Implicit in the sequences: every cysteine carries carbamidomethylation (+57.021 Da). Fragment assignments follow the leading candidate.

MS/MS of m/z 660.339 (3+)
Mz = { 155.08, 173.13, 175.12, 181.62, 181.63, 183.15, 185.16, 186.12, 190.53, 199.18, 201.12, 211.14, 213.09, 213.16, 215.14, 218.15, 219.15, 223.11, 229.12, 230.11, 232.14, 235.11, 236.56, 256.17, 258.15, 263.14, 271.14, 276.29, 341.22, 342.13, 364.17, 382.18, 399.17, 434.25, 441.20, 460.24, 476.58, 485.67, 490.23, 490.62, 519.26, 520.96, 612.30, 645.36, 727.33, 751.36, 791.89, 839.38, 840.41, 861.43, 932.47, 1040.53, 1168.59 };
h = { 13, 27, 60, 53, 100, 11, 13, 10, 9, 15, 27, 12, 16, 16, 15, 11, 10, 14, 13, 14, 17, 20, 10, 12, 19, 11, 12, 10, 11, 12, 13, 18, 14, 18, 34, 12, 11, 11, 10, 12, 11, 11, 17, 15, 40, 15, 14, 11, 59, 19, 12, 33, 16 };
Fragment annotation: y5 612.30 | y6 727.33 | y6^2+ 364.17 | y7 840.41 | y9 1040.53 | y10 1168.59 | y15^2+ 861.43 | b3 258.15 | int VLQ 341.22 | int PDE 342.13 | int PDEV 441.20
Rank 1: SGIPDEVLQSILDQYSSK - good
Elemental formula: C86H139N21O32; Bonds covered: 6 of 17; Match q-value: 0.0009; Measured neutral mass: 1977.995 Da; Order not shown by the fragments: S1-I3, P4-L8, S10-I11, Q14-K18

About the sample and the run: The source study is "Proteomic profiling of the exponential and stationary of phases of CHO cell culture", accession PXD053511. The origin of the sample is Cricetulus griseus. Sample conditions: strain: CHO-K1GS (non-antibody producing); material: cell pellet; medium: CD FortiCHO with 4 mM L-glutamine; treatment: cycloheximide before harvest; dose: 100 µg/ml for 5 min; time: 96 h (exponential phase). Digestion: trypsin. How were the spectra acquired? On Orbitrap Eclipse, using HCD.